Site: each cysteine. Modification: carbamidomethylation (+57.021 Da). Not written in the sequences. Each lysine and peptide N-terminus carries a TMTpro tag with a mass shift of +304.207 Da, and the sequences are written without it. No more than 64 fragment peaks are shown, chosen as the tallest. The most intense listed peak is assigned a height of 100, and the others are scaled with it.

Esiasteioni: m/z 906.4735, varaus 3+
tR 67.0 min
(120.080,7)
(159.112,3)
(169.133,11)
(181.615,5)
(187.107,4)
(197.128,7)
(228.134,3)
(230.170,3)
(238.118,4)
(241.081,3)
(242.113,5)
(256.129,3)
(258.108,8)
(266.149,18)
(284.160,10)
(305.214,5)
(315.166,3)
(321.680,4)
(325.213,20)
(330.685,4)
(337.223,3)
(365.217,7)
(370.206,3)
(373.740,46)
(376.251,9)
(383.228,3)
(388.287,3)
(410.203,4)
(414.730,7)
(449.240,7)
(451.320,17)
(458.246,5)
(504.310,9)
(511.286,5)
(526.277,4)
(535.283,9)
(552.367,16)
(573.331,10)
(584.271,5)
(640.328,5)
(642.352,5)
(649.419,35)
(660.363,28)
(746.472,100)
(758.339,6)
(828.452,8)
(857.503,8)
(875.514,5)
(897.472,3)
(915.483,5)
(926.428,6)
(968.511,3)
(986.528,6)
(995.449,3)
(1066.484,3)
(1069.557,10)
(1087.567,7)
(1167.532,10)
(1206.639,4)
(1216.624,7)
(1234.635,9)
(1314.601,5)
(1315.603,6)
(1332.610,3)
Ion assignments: y(1) +K (451.320), y(2) +T (552.367), y(3) +P (649.419), y(3)++ (325.213), y(4) +P (746.472), y(4)++ (373.740), y(5) +E (875.514), b(1) +A (376.251), b(2) +Q (504.310), b(4) +S[Phospho]S (758.339), b(6) +PA (926.428), b(10) (1332.610), y(5)-H2O (857.503), b(3)-H3PO4 (573.331), b(4)-H3PO4 (660.363), b(6)-H3PO4 (828.452), b(7)-H3PO4 (915.483), b(7)-H2O (995.449), b(8)-H3PO4 (986.528), b(8)-H2O (1066.484), b(9)-H3PO4 (1087.567), b(9)-H2O (1167.532), b(10)-H3PO4 (1234.635), b(10)-H2O (1314.601), internal-VS-CO (159.112), internal-PV-CO (169.133), internal-VS (187.107), internal-PV (197.128), internal-VQ (228.134), internal-SPA-H2O (238.118), internal-SPA (256.129), internal-QE (258.108), internal-PVS-H2O (266.149), internal-PVS (284.160), internal-SVQ (315.166), internal-PVSV (383.228), internal-PVSVQ (511.286), internal-PVSVQE (640.328), imm. F (120.080), tag ion (305.214), b(10)-H2O iso1 (1315.603)
Top candidate: AQS[Phospho]SPASATFPVSVQEPPTK (confidence 50%); AQSS[Phospho]PASATFPVSVQEPPTK (confidence 45%)
From protein: Histone deacetylase 4 (HDAC4, P56524); Protein's organism: Homo sapiens; Precursor neutral mass: 2716.399 Da

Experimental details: The analysed material came from Homo sapiens. Experimental condition: strain: RPE1; material: cells; tmt mix: wild type and Cdh1 mutant, barasertib and untreated. Proteins were digested with trypsin. Instrument used: Orbitrap Eclipse. Fragmentation used: HCD.